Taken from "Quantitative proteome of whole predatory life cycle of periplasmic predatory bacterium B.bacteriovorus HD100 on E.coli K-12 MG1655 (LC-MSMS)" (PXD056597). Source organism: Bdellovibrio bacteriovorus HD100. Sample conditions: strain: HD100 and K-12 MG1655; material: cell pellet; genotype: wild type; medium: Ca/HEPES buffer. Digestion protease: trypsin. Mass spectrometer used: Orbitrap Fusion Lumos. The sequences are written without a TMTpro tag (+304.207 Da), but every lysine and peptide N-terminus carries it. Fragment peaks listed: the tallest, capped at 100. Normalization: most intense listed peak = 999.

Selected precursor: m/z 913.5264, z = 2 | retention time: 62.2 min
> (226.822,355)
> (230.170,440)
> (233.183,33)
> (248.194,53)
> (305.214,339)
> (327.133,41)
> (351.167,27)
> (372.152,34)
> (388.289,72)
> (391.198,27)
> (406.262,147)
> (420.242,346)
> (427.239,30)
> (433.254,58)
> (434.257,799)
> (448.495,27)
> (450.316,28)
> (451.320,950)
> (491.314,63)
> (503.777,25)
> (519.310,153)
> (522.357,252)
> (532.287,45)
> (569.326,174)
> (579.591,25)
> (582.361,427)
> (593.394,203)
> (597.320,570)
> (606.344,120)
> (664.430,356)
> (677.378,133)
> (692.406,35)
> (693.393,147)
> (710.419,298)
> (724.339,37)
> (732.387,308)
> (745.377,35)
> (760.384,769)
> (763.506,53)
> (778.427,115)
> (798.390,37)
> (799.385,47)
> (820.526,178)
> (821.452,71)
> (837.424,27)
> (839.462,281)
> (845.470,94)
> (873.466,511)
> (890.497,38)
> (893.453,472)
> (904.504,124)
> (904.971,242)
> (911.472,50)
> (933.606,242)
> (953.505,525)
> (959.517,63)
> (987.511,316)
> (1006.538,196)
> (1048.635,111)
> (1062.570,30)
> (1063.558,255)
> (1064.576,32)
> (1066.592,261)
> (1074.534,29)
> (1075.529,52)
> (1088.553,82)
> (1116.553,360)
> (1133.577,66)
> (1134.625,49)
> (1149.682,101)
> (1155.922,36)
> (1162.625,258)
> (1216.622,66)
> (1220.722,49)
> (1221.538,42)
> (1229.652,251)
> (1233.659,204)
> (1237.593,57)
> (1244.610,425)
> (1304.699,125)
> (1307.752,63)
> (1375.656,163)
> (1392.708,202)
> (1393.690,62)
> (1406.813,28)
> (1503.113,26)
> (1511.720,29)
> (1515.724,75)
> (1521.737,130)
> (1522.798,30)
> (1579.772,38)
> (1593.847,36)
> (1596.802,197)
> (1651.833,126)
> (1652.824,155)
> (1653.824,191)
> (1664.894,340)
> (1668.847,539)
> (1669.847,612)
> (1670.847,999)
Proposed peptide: DVSATDLGVAAAK, probability 99%
Modifications: only the fixed ones
Chemical formula: C67[13C]14H138N16[15N]4O26
Theoretical neutral mass: 1825.0442 Da
Mass error: -3.3 ppm
Intensity explained: 29%
Protein's organism: Bdellovibrio bacteriovorus
Observed mass: 1825.038 Da
Annotated peaks:
- 451.32: y1+
- 522.36: y2+
- 593.39: y3+
- 664.43: y4+
- 763.51: y5+
- 820.53: y6+
- 933.61: y7+
- 1048.64: y8+
- 1149.68: y9+
- 1220.72: y10+
- 1307.75: y11+
- 1406.81: y12+
- 420.24: b1+
- 519.31: b2+
- 606.34: b3+
- 677.38: b4+
- 778.43: b5+
- 893.45: b6+
- 1006.54: b7+
- 1063.56: b8+
- 1162.63: b9+
- 1233.66: b10+
- 1304.70: b11+
- 491.31: a2+
- 305.21: cleaved tag
Apparently also in the isolation window: EYYLNEQMK (2+), giving y2+ 582.36, b2+ 597.32, y3+ 710.42, b3+ 760.38, y4+ 839.46, b4+ 873.47, y5+ 953.51, b5+ 987.51, y6+ 1066.59, b6+ 1116.55, y7+ 1229.65, b7+ 1244.61, b8+ 1375.66, y8+ 1392.71